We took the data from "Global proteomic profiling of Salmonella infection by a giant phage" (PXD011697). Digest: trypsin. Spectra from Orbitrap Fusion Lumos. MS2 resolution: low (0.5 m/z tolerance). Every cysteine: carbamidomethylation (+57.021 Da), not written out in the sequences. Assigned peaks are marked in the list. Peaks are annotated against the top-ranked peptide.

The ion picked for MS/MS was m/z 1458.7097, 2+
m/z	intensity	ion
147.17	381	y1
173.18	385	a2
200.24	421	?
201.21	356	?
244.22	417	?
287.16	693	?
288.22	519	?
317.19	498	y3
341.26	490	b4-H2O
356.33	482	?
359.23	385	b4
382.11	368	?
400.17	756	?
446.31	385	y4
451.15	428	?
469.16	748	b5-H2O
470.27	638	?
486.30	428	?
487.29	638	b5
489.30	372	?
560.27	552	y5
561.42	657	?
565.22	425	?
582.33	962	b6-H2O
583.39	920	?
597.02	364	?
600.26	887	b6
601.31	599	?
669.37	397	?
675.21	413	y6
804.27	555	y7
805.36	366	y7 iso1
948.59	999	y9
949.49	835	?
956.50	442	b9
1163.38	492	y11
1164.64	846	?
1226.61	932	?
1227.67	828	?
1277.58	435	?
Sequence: SLSAQLINEAQNELELSQGSEDNEGIK
Conf.: 98%
Monoisotopic mass: 2915.3996 Da